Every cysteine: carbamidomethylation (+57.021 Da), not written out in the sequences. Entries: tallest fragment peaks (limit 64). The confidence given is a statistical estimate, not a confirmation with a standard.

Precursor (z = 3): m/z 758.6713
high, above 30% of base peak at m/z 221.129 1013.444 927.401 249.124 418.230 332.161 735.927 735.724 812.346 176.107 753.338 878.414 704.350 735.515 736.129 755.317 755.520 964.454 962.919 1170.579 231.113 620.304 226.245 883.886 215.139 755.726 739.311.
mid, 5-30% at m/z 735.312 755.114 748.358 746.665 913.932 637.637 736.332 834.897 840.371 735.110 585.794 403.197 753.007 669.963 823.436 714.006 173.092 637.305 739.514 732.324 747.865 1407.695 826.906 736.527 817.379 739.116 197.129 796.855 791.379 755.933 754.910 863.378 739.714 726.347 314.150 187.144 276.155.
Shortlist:
- FTTASSSSPAS(+79.97)PSYYNKPSSK (almost certain)
Chemical formula: C96H145N24O38P
Calculated monoisotopic mass: 2272.9889 Da
Error: +1.4 ppm
Share of listed intensity explained: 49%
Bond coverage: 10 of 20
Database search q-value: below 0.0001
Residues the ladder does not order: F1-T2, P9-S11, P12-Y14, Y15-K17, P18-K21
Interpreted peaks: 173.092 -> internal TA | 221.129 -> a2 | 231.113 -> b2-18 | 249.124 -> b2 | 332.161 -> b3-18 | 403.197 -> b4-18 | 418.230 -> y4 | 585.794 -> y10^2 | 620.304 -> y11-98^2 | 704.350 -> y13-98^2 | 747.865 -> y14-98^2 | 753.338 -> y13^2 | 791.379 -> y15-98^2 | 796.855 -> y14^2 | 823.436 -> y7 | 834.897 -> y16-98^2 | 840.371 -> y15^2 | 878.414 -> y17-98^2 | 883.886 -> y16^2 | 913.932 -> y18-98^2 | 927.401 -> y17^2 | 962.919 -> y18^2 | 964.454 -> y19-98^2 | 1013.444 -> y19^2 | 1170.579 -> y10 | 1407.695 -> y13-98

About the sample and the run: The analysed material came from Arabidopsis thaliana. Recorded for this sample: strain: Col-0; genotype: wild type; material: shoot; treatment: abscisic acid (ABA); dose: 50 µM; time: 90 min; extract: phosphopeptide enrichment (HAMMOC). The peptides come from proteins digested with trypsin. Instrument: Q Exactive (fragmentation by HCD).